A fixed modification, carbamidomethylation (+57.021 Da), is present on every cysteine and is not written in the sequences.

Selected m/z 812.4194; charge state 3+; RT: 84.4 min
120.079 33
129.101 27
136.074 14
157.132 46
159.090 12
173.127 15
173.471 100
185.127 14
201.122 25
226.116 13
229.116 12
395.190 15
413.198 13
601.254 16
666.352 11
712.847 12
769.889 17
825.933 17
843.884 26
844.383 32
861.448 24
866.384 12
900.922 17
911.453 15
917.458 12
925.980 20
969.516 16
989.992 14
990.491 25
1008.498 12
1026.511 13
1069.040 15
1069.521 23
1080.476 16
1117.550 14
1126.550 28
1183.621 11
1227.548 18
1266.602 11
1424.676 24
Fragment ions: y5 666.352, y10 1266.602, y12 +SA 1424.676, y12^2+ 712.847, y14^2+ +LL 825.933, y15^2+ +A 861.448, y17^2+ +EQ 989.992, y19^2+ +SA 1069.040, b2 +AL 185.127, y20-NH3^2+ 1117.550, a2 157.132, Y immonium 136.074, y17^2+ M+1 990.491
Peptide: ALNSAEQALLSADEDKLYNTLR
Match probability: 90%
PTMs: none
Formula: C104H171N29O38
Calculated monoisotopic mass: 2434.2340 Da
Precursor error: +1.0 ppm
Bonds covered: 8 of 21
Residues whose order the peaks leave open: A1-L2, S4-A5, E6-Q7, S11-A12, D13-L17, Y18-R22

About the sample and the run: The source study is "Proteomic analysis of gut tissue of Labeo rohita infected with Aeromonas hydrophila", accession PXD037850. Biological source: Labeo rohita. Conditions of this sample: material: intestine tissue; treatment: vehicle (PBS injection); time: 48 hours post infection. Cleavage enzyme: trypsin. Instrument: Orbitrap Fusion, HCD.